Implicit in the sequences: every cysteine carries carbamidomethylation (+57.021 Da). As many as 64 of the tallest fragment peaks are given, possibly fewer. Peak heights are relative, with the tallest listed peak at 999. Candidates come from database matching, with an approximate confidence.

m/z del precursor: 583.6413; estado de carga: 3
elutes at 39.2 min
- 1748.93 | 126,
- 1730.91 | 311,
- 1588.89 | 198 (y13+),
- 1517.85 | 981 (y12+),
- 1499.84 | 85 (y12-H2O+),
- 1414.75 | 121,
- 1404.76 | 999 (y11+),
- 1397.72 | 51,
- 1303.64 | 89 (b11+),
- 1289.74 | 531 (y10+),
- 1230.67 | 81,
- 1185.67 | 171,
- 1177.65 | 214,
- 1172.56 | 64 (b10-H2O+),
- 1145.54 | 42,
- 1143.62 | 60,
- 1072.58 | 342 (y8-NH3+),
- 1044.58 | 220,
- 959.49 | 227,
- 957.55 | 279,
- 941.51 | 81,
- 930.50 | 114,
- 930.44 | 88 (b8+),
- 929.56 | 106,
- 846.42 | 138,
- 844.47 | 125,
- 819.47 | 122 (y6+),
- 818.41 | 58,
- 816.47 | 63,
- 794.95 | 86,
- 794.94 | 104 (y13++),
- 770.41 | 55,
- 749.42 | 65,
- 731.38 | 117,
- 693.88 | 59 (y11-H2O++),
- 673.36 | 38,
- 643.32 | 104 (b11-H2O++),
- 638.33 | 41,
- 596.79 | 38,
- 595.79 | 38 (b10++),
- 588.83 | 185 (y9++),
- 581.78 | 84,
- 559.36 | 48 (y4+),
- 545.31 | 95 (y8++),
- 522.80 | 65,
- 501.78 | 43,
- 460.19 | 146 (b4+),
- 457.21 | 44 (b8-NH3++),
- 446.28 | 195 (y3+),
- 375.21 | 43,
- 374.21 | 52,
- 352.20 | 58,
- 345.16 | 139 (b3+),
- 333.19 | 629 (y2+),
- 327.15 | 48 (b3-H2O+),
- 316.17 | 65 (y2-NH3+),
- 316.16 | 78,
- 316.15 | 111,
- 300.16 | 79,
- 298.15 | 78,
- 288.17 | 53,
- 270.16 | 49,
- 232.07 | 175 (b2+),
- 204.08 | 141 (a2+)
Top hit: CAIDLSNRPYLIWK [secure, 99%]
Error: -3.4 ppm
Intensity explained: 60%
Stretches of unproven order: N7-R8, P9-Y10, W13-K14

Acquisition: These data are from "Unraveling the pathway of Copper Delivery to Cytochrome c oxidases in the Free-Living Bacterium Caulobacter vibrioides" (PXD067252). The material is from Caulobacter vibrioides NA1000. Recorded for this sample: strain: NA1000; material: whole cells. Peptides were generated by digestion with trypsin. Acquired on timsTOF Pro.